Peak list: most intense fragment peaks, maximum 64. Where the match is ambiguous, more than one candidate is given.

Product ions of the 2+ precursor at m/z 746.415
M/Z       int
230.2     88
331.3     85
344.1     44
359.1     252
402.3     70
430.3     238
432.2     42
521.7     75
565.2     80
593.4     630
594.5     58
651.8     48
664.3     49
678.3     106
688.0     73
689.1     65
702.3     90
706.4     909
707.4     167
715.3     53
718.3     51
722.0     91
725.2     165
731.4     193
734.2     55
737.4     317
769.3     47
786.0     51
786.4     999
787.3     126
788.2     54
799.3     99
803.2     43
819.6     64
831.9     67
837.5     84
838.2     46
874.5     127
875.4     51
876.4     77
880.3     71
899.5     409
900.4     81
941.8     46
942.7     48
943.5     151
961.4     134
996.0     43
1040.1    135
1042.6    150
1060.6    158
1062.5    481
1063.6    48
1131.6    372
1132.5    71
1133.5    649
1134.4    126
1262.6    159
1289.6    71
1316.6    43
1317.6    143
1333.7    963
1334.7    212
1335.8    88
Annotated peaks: 331.3 is a1+, 344.1 is y2-NH3+, 359.1 is b1+, 402.3 is a2+, 430.3 is b2+, 432.2 is y3+, 565.2 is a3+, 593.4 is b3+, 594.5 is b3+ isotope, 678.3 is a4+, 706.4 is b4+, 707.4 is b4+ isotope, 737.4 is p-H2O++, 769.3 is y7-NH3+, 786.4 is y7+, 787.3 is y7+ isotope, 874.5 is b6+, 875.4 is b6+ isotope, 899.5 is y8+, 900.4 is y8+ isotope, 943.5 is b7-H2O+, 961.4 is b7+, 1042.6 is b8-H2O+, 1060.6 is b8+, 1062.5 is y9+, 1063.6 is y9+ isotope, 1131.6 is b9+, 1132.5 is b9+ isotope, 1133.5 is y10+, 1134.4 is y10+ isotope, 1289.6 is a10+, 1317.6 is b10+
Interpretation: (tmt)-EAYLPASVAWR
ID confidence: 99%
Modifications: a TMT 6/10/11-plex tag on the N-terminus
Chemical formula: C67[13C]4H107N16[15N]O18
Explained intensity: 68%
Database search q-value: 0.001
Protein's organism: Escherichia coli
Neutral mass: 1490.815 Da
Cleavage: one end was not made by the enzyme
Residues whose order the peaks leave open: P5-A6

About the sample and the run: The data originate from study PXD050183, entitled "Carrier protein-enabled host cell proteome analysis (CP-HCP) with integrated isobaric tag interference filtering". Species: Escherichia coli. The sample: strain: DH5-alpha; material: cell lysate digest; medium: LB broth. The digestion used trypsin. Acquired on Orbitrap Fusion with CID. MS2 resolution: low (0.5 m/z tolerance).